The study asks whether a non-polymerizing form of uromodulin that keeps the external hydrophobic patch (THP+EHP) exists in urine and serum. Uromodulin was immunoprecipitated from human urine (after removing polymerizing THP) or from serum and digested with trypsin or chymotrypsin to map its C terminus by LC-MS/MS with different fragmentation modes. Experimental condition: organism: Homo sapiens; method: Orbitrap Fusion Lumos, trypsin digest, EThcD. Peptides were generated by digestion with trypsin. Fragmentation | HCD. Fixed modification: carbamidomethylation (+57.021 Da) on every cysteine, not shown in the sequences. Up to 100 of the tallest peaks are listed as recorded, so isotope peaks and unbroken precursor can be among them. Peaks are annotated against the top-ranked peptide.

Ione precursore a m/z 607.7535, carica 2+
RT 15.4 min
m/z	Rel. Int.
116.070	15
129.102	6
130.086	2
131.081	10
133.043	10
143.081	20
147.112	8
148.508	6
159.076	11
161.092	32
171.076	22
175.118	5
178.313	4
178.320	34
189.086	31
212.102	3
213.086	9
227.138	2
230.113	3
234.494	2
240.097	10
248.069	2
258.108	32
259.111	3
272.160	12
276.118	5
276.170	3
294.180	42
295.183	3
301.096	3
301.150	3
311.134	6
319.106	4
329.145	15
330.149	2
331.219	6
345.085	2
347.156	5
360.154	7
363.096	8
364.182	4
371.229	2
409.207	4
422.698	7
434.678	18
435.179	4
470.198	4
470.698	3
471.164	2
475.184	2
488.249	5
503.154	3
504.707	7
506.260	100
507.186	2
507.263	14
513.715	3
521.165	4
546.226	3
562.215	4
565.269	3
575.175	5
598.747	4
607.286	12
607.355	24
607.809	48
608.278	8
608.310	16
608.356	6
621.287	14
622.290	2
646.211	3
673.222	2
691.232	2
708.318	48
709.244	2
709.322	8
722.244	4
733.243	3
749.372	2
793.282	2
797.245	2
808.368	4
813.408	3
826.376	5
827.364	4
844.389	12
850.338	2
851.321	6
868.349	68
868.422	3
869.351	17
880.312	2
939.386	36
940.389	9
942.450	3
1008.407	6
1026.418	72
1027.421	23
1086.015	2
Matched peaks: y1-H2O = 129.102, y1-NH3 = 130.086, internal SA-CO = 131.081, imm(C(cam)) = 133.043, y1 = 147.112, internal SA = 159.076, a2 = 161.092, b2-H2O = 171.076, b2 = 189.086, internal DP = 213.086, internal CS = 248.069, b3-H2O = 258.108, b3-H2O isotope = 259.111, b3 = 276.118, y2-H2O = 276.170, y2 = 294.180, y2 isotope = 295.183, internal SAC-H2O = 301.096, internal SAC = 319.106, b4-H2O = 329.145, b4-H2O isotope = 330.149, internal CSD-H2O = 345.085, b4 = 347.156, internal PDF = 360.154, internal CSD = 363.096, y3 = 409.207, y7++ = 434.678, y7++ isotope = 435.179, y8++ = 470.198, y8++ isotope = 470.698, internal DPDF = 475.184, y4-H2O = 488.249, y9-H2O++ = 504.707, y4 = 506.260, b5 = 507.186, y4 isotope = 507.263, y9++ = 513.715, precursor-H2O++ = 598.747, y5 = 621.287, y5 isotope = 622.290, b7-H2O = 691.232, y6 = 708.318, b7 = 709.244, y6 isotope = 709.322, y7-H2O = 850.338, y7-NH3 = 851.321, y7 = 868.349, y7 isotope = 869.351, y8 = 939.386, y8 isotope = 940.389, y9-H2O = 1008.407, y9 = 1026.418, y9 isotope = 1027.421
Top candidate: STSACSDPDFK
Confidence: 99%
Mods: only the fixed ones
Molecular formula: C49H75N13O21S
Observed mass: 1213.492 Da